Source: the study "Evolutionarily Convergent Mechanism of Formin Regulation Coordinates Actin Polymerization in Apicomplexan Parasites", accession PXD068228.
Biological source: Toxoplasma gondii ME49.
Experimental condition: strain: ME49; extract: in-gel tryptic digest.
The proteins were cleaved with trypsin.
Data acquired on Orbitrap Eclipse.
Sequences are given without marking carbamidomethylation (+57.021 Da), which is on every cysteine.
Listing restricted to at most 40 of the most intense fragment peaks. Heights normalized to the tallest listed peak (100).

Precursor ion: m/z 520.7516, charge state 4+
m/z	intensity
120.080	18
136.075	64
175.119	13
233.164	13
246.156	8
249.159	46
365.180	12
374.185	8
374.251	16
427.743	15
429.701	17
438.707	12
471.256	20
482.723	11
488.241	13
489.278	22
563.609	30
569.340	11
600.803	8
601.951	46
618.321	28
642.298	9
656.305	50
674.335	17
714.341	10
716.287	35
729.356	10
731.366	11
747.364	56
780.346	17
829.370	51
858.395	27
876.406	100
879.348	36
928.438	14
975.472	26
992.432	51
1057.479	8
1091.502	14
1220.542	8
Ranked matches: {"LYDERGEELVEEEDKAR": "99%"}
Mods: none
Monoisotopic mass: 2078.9756 Da
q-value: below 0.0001
Measured neutral mass: 2078.977 Da
Peak identities:
ion	m/z
imm. Y	136.075
y1	175.119
y2	246.156
a2	249.159
y6-H2O^2	365.180
y6^2	374.185
y3	374.251
y7-H2O^2	429.701
y7^2	438.707
y8^2	488.241
y4	489.278
y14^3	563.609
y15^3	601.951
y5	618.321
y16^3	656.305
y6-H2O	729.356
y6	747.364
y7-H2O	858.395
y7	876.406
y8	975.472
b8	992.432